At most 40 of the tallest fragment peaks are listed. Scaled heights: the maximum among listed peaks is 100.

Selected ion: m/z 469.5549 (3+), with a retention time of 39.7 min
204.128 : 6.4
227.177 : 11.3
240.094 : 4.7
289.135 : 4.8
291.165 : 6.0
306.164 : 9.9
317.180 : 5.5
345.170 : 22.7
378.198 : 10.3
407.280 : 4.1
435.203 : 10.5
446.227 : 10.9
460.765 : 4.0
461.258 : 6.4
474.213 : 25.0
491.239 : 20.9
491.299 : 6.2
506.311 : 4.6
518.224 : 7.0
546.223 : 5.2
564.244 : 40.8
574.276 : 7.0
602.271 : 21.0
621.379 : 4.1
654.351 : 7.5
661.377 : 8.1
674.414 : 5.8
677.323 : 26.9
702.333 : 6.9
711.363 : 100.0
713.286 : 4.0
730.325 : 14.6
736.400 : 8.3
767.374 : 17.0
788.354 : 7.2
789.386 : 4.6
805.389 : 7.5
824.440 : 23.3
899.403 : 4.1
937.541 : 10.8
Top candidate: RGMEQQLEEMR
Chance of being right: 0.95
Next best: RAMDQQLEEMR, 0.05
More than one peptide fits the precursor and some of the fragments.
Formula: C55H95N19O20S2 | Calculated monoisotopic mass: 1405.6442 Da | Error: -1.0 ppm | Bonds covered: 7 of 10 | Precursor neutral mass: 1405.643 Da | Order taken from the database: R1-M3, M10-R11
Interpreted peaks (top candidate): 289.135 = y2-NH3, 306.164 = y2, 317.180 = a3, 345.170 = b3, 435.203 = y3, 474.213 = b4, 564.244 = y4, 574.276 = a5, 602.271 = b5, 677.323 = y5, 702.333 = a6, 730.325 = b6, 788.354 = y6-NH3, 805.389 = y6

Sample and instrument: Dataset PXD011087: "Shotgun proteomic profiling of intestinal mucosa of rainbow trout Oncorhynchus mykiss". The sample was taken from Oncorhynchus mykiss. Sample details: material: posterior intestinal mucosa; treatment: Yersinia ruckeri biotype 2 (A7959-11) bath exposure; time: 3 days post exposure; extract: FASP tryptic digest. Enzyme used for proteolysis: trypsin. Instrument for these spectra: TripleTOF 5600.